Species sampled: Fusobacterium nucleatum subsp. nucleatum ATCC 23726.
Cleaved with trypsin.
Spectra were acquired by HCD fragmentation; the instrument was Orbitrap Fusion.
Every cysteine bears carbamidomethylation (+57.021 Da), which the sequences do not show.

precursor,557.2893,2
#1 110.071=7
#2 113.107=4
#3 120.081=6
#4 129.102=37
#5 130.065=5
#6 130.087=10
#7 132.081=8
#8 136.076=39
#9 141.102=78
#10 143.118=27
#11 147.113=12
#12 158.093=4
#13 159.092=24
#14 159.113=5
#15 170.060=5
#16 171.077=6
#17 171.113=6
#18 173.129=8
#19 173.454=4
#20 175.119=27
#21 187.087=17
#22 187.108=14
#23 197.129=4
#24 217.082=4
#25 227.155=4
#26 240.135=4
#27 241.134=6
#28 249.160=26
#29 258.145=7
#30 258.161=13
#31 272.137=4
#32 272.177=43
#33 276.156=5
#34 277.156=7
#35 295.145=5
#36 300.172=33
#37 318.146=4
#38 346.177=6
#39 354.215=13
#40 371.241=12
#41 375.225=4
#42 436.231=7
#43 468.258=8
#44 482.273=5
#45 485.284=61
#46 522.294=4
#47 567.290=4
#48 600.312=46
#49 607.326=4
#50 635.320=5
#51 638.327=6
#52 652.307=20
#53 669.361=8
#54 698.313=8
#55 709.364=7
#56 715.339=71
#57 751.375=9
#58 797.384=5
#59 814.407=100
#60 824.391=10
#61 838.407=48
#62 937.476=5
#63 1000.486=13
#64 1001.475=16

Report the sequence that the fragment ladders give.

The neutral mass calculated from the precursor m/z 557.2893 and charge 2+ is 1112.564 Da.

The y ladder begins at 19.018 (water plus a proton) and is read from the C-terminus:
y1 175.119: +156.101 = R
y3 371.241: +196.122 = a gap (could be P + V, in either order)
y4 485.284: +114.043 = N
y5 600.312: +115.028 = D
y6 715.339: +115.027 = possibly D
y7 814.407: +99.068 = V
y8 1000.486: +186.079 = W
Remaining mass between the last y ion and MH+: 113.09 = L/I

So far the sequence reads LWV<gap 115.027>DN<gap 196.122>R, with masses in place of the unread parts. Each L may be isoleucine.

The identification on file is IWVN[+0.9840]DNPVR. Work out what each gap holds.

115.027 = N[+0.9840] (calculated 115.027)
196.122 = PV (calculated 196.121)
The whole peptide comes to 1112.561 Da, against 1112.564 measured.

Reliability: 99%
Peak annotations:
- y1-NH3, 158.09
- Imm-W, 159.09
- y1, 175.12
- int(PV), 197.13
- a2, 272.18
- b2, 300.17
- y3-NH3, 354.22
- y3, 371.24
- y4-NH3, 468.26
- y4, 485.28
- y5, 600.31
- y6-NH3, 698.31
- y6, 715.34
- y7-NH3, 797.38
- y7, 814.41
- y8, 1000.49